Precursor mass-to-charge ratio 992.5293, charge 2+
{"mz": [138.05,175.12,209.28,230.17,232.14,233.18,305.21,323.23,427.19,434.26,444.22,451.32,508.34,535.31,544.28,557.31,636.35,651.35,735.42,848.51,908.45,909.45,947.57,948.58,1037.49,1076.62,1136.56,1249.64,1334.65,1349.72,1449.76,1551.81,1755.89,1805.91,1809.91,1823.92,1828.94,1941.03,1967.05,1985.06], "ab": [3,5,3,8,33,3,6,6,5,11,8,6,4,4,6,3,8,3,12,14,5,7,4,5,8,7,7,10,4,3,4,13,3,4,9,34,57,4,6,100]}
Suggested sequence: (tmtpro)-ETTVLVESYTLPDGR
Confidence: 99%
Modifications: a TMTpro tag on the N-terminus
Elemental formula: C81[13C]7H143N19[15N]2O30
Calculated mass: 1983.0485 Da
Precursor neutral mass: 1983.044 Da
Fragment ions: 232.14 y2 | 848.51 b5 | 735.42 b4 | 434.26 b1 | 1249.64 y11 | 636.35 b3 | 1037.49 y9 | 444.22 y4 | 1076.62 b7 | 1136.56 y10 | 305.21 intact tag | 427.19 y4-NH3 | 908.45 y8 | 175.12 y1 | 948.58 b6+i | 535.31 b2 | 1449.76 y13 | 947.57 b6 | 557.31 y5

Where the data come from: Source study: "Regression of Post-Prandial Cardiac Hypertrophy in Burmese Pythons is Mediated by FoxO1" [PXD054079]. The biological source of the sample is Python bivittatus. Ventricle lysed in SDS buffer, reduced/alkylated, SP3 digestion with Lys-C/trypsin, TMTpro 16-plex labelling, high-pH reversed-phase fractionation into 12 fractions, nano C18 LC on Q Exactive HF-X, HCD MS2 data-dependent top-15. Sample details: material: heart ventricle tissue; mixed: pooled feeding timepoints (TMT multiplex). The proteins underwent trypsin digestion. The peptides were measured on Q Exactive HF-X. These are deconvoluted peaks, so an ion of higher charge, the precursor included, can appear at its 1+ m/z.